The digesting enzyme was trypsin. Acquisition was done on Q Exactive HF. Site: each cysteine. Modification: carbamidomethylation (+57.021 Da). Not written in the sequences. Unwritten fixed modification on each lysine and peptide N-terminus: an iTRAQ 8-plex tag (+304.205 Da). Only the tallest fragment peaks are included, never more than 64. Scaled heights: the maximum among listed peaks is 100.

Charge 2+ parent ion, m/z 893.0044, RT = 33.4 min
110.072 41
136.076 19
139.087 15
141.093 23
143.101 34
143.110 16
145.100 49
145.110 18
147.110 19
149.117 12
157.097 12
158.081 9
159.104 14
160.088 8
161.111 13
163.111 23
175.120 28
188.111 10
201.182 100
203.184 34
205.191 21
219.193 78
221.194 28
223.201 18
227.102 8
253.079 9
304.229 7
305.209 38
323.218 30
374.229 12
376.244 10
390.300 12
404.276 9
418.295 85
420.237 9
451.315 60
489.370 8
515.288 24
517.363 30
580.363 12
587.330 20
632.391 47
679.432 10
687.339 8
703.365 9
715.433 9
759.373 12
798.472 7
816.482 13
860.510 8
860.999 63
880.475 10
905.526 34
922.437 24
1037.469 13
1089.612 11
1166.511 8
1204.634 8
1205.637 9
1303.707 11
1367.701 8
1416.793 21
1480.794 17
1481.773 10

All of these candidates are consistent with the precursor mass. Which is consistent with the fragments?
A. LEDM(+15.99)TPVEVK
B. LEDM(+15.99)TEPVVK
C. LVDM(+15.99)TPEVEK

Option C, LVDM(+15.99)TPEVEK. Tally of matched b and y ions: 4 for A, 3 for B and 10 for C.

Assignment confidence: 99%
Peaks accounted for:
b1: 418.295
parent-CH4SO++: 860.999
y1: 451.315
b3: 632.391
y5: 905.526
b2: 517.363
b5-CH4SO: 816.482
a1: 390.300
y2: 580.363
y7-CH4SO: 1089.612
y9-CH4SO: 1303.707
b5: 880.475
y3: 679.432
b4-CH4SO: 715.433
b8: 1205.637
a2: 489.370
y9: 1367.701
y8-CH4SO: 1204.634